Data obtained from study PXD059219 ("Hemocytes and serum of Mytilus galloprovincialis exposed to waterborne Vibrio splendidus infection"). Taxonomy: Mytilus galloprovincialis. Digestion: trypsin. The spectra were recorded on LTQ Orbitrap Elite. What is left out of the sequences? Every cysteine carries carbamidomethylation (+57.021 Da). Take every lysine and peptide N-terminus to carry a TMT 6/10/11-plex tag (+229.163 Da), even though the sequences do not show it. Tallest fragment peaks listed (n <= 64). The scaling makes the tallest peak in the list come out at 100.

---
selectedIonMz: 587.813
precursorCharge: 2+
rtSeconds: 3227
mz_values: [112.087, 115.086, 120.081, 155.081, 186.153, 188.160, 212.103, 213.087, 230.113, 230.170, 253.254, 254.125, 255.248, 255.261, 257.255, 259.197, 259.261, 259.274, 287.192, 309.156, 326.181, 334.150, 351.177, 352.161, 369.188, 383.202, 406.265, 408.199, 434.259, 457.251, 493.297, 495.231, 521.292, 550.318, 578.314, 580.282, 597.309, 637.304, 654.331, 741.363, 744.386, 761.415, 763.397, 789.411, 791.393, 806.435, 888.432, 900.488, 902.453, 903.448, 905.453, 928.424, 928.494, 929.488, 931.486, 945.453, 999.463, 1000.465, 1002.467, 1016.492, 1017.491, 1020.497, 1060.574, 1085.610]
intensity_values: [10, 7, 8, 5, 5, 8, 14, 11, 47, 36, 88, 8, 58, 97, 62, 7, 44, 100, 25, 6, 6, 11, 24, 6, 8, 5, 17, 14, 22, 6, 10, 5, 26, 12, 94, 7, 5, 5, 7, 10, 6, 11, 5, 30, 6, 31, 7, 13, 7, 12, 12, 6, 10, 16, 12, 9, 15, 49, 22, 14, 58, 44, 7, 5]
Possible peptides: {"GFSGPNRPN": "high"}
Formula: C48[13C]4H80N15[15N]O15
Calculated mass: 1173.6094 Da
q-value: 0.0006
Species: Mytilus galloprovincialis
Residues whose order the peaks leave open: P5-N6, P8-N9
Fragment annotation:
230.11 y2
597.31 y5
654.33 y6
741.36 y7
888.43 y8
287.19 b1
434.26 b2
521.29 b3
578.31 b4
789.41 b6
212.10 y2-H2O
213.09 y2-NH3
369.19 y3-NH3
580.28 y5-NH3
637.30 y6-NH3
259.20 a1
406.27 a2
493.30 a3
550.32 a4
761.42 a6
112.09 immonium R-NH3
120.08 immonium F
230.17 whole tag